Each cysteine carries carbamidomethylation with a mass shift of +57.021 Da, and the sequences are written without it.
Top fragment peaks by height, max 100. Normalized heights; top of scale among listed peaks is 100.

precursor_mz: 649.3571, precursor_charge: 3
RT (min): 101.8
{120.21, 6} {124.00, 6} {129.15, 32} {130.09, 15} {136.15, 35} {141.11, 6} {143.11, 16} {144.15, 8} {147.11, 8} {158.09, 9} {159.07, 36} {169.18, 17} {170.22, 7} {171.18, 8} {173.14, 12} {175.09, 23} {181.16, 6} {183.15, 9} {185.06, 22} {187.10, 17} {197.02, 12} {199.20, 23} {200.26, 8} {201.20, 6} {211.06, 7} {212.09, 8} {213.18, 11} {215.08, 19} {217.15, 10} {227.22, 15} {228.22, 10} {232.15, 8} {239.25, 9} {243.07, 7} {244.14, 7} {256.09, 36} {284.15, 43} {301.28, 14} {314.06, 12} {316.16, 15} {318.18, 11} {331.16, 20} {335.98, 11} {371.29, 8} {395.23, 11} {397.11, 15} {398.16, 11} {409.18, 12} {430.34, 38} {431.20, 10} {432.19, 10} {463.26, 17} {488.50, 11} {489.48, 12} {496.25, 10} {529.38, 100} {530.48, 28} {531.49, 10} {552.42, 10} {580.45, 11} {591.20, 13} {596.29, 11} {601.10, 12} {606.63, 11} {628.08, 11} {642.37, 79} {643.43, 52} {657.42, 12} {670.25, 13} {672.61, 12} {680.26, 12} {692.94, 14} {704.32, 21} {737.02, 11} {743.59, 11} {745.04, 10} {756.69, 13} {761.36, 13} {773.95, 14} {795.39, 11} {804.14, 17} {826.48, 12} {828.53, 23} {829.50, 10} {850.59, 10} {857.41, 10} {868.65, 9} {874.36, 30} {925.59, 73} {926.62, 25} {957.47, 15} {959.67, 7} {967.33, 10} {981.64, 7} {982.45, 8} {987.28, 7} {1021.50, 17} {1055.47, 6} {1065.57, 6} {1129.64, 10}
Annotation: [(158.09, "y1-NH3"), (159.07, "immonium W"), (175.09, "y1"), (215.08, "y2-NH3"), (232.15, "y2"), (331.16, "y3"), (409.18, "b7 2+"), (430.34, "y4"), (431.20, "y4 M+1"), (463.26, "y8 2+"), (529.38, "y5"), (530.48, "y5 M+1"), (591.20, "b5"), (642.37, "y6"), (704.32, "b6"), (828.53, "y7"), (829.50, "y7 M+1"), (874.36, "b8"), (925.59, "y8"), (926.62, "y8 M+1"), (1021.50, "b9"), (1055.47, "y9-NH3"), (1129.64, "y10")]
Putative peptide: FKDAELLGM(ox)PWIVVVGR, 99%
Chemical formula: C91H144N22O23S | Calculated mass: 1945.0495 Da | Error: -0.0 ppm | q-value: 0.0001 | Protein match: Proline--tRNA ligase (proS, A0QVM0) | Taxon: Mycolicibacterium smegmatis | Residues whose order the peaks leave open: F1-E5

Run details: The specimen is from Mycolicibacterium smegmatis. Sample details: material: whole cells; medium: Middlebrook 7H9; time: mid-exponential phase (OD600 0.8); genotype: wild type. Proteins were subjected to digestion with trypsin. Instrument: Orbitrap Fusion. Low-resolution MS/MS; allow 0.5 m/z on fragment masses.